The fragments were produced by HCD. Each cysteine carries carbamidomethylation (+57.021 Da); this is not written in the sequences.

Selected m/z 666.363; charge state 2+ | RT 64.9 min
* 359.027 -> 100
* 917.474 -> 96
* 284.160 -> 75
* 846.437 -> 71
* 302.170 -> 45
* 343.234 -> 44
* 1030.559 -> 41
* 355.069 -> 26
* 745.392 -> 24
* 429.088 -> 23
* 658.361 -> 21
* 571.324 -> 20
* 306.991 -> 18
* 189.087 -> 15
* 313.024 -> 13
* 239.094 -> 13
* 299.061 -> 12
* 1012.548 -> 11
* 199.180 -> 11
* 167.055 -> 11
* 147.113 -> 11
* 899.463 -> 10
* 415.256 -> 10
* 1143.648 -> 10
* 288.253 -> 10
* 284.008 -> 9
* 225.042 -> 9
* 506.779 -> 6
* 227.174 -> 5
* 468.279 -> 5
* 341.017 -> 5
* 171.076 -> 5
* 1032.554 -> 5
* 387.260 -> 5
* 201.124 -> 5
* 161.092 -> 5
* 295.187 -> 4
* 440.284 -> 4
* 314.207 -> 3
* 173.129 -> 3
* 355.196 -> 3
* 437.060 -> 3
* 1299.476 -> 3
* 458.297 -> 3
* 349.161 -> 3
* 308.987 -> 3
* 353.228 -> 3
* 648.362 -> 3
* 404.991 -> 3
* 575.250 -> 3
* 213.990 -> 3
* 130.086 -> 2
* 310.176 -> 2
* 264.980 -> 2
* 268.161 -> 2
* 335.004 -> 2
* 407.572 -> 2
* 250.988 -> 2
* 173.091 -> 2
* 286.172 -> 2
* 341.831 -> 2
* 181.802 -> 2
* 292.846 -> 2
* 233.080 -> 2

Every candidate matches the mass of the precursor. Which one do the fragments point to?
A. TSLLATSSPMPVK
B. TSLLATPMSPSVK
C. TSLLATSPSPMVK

Answer: A (TSLLATSSPMPVK). Matching the b and y ions to the spectrum gives 12 for A, 9 for B and 10 for C.

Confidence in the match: high
Ion assignments:
y1-NH3	130.086
y1	147.113
a2	161.092
b2-H2O	171.076
AT internal	173.091
SL-CO internal	173.129
b2	189.087
LL-CO internal	199.180
SL internal	201.124
LL internal	227.174
b3-H2O	284.160
b3	302.170
SLL internal	314.207
y3	343.234
a4	387.260
b4	415.256
b5-H2O	468.279
y10-H2O²⁺	506.779
y5	571.324
y6	658.361
y7	745.392
y8	846.437
y9-H2O	899.463
y9	917.474
y10-H2O	1012.548
y10	1030.559
y11	1143.648